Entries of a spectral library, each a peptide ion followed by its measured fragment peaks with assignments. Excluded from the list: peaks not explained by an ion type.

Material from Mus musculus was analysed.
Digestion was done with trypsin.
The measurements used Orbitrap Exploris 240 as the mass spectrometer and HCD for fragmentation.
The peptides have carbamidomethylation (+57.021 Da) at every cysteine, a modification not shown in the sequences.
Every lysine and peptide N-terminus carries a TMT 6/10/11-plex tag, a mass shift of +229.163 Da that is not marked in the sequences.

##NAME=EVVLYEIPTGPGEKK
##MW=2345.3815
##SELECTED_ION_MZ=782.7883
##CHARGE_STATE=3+
136.074(3769) <imm. Y>
230.166(6220) <intact tag>
256.125(542) <int(PTG)>
265.114(579) <int(YE-28)>
277.149(781) <int(LY)>
293.108(1083) <int(YE)>
331.213(1108) <a1>
359.207(3337) <b1>
367.265(493) <y2^2+>
376.269(2480) <y1>
430.280(785) <a2>
458.274(4760) <b2>
508.821(2281) <y5^2+>
529.346(668) <a3>
537.330(3203) <y6^2+>
557.341(7045) <b3>
587.855(1113) <y7^2+>
627.375(678) <y8-18^2+>
636.380(8305) <y8^2+>
641.368(387) <int(PGEK)>
642.428(721) <a4>
670.423(9999) <b4>
692.921(978) <y9^2+>
733.520(1069) <y2>
776.785(747) <parent-18^3+>
805.489(596) <a5>
833.482(4860) <b5>
838.966(517) <y11^2+>
919.590(393) <y4>
934.529(1501) <a6>
962.523(9296) <b6>
1016.635(1565) <y5>
1073.656(2010) <y6>
1075.605(2734) <b7>
1174.703(1232) <y7>
1253.737(590) <y8-18>
1271.751(5473) <y8>
1676.927(410) <y11>
//
Posterior probability: 99%

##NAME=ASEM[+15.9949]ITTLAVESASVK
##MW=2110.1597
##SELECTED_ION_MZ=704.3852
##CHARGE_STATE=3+
230.167(9999) <intact tag>
376.270(8331) <y1>
475.337(2638) <y2>
517.275(1271) <b3>
562.368(4748) <y3>
600.310(664) <b4-64>
633.404(1925) <y4>
664.306(4763) <b4>
720.434(3572) <y5>
777.388(2951) <b5>
849.481(1768) <y6>
878.434(1019) <b6>
915.479(770) <b7-64>
948.541(1253) <y7>
961.470(2795) <b7-18>
979.481(1622) <b7>
1019.577(609) <y8>
1092.563(816) <b8>
1163.600(1223) <b9>
//
Posterior probability: 99%